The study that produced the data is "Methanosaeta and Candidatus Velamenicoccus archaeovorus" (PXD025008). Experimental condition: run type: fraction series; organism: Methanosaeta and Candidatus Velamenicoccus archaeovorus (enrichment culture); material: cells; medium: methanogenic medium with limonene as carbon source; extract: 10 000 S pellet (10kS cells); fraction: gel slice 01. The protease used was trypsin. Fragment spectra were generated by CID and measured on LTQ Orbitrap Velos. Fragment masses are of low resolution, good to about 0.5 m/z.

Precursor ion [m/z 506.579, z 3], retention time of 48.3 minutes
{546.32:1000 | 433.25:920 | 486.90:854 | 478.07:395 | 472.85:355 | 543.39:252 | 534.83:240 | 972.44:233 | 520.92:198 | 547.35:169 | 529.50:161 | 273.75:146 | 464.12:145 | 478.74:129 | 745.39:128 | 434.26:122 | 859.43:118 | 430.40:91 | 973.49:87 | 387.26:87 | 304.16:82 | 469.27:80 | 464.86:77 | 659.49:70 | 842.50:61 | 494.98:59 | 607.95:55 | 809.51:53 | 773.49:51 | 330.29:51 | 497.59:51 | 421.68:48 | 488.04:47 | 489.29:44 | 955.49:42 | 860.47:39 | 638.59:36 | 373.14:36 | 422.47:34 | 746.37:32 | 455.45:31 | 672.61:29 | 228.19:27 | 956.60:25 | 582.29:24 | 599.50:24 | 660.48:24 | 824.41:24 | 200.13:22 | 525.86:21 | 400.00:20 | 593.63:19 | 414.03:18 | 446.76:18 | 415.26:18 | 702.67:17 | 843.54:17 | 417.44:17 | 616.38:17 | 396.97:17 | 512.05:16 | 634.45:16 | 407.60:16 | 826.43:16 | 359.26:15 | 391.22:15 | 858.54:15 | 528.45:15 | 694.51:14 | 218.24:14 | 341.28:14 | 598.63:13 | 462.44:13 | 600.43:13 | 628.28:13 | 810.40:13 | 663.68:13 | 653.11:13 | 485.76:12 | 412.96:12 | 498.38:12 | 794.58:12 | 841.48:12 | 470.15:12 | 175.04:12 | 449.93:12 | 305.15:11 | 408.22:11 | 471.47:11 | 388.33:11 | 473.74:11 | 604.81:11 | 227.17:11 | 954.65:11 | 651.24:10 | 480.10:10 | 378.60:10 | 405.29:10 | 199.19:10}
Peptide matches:
- YSHDLENLIEER, probability 0.99
Calculated monoisotopic mass: 1516.7158 Da
Matched intensity: 60%
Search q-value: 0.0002
Neutral mass: 1516.715 Da
Peak identities: y4++ (273.75) | y2 (304.16) | y5++ (330.29) | b6++ (373.14) | y6++ (387.26) | b7++ (430.40) | y3 (433.25) | y3 M+1 (434.26) | b8++ (486.90) | b9++ (543.39) | y4 (546.32) | y4 M+1 (547.35) | b10++ (607.95) | y5 (659.49) | y5 M+1 (660.48) | b6 (745.39) | b6 M+1 (746.37) | y6 (773.49) | b7 (859.43) | b7 M+1 (860.47) | b8-NH3 (955.49) | b8-NH3 M+1 (956.60) | b8 (972.44) | b8 M+1 (973.49)